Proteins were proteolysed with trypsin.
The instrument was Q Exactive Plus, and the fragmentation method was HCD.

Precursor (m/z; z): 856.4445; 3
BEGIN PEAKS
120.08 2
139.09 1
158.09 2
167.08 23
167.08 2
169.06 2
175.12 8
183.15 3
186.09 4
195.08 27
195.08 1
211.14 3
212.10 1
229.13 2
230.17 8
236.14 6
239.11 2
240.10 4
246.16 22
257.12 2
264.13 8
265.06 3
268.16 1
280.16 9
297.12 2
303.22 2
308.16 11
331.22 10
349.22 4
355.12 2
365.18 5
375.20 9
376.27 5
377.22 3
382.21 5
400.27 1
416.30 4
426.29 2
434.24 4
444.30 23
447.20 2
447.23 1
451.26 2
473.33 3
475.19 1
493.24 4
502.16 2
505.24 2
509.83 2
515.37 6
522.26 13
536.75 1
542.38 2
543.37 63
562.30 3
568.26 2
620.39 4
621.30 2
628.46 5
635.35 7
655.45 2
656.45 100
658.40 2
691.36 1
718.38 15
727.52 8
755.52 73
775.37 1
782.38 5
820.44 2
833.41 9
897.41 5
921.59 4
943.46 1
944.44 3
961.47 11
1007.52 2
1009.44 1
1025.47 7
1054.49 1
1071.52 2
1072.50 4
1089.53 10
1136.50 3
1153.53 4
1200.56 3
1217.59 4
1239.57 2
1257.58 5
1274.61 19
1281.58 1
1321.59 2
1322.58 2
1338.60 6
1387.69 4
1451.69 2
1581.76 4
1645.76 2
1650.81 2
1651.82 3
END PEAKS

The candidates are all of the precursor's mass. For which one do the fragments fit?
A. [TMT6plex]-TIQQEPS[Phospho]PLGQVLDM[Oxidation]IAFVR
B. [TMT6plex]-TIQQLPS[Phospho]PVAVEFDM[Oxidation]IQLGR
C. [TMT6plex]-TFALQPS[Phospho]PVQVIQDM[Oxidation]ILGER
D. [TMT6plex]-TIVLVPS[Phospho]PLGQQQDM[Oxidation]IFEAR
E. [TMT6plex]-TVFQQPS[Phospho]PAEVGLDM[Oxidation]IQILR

D
Matched b and y ions: 3 for A, 3 for B, 2 for C, 17 for D and 2 for E.

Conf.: 0.99
Labelled peaks:
- 120.08: F immonium
- 158.09: y1-NH3
- 175.12: y1
- 183.15: internal PL-CO
- 186.09: internal GQ
- 211.14: internal PL
- 229.13: y2-NH3
- 230.17: tag ion
- 246.16: y2
- 257.12: internal QQ
- 265.06: internal PS[Phospho]
- 268.16: internal PLG
- 303.22: a1
- 331.22: b1
- 375.20: y3
- 416.30: a2
- 426.29: b2-H2O
- 444.30: b2
- 475.19: internal PS[Phospho]PL
- 505.24: y4-NH3
- 515.37: a3
- 522.26: y4
- 543.37: b3
- 568.26: y9-H2O^2+
- 628.46: a4
- 635.35: y5
- 656.45: b4
- 718.38: y6-CH4SO
- 727.52: a5
- 755.52: b5
- 782.38: y6
- 833.41: y7-CH4SO
- 897.41: y7
- 921.59: b7-H3PO4
- 961.47: y8-CH4SO
- 1025.47: y8
- 1089.53: y9-CH4SO
- 1136.50: y9-NH3
- 1153.53: y9
- 1217.59: y10-CH4SO
- 1274.61: y11-CH4SO
- 1281.58: y10
- 1321.59: y11-NH3
- 1322.58: y11-NH3 isotope
- 1338.60: y11
- 1387.69: y12-CH4SO
- 1451.69: y12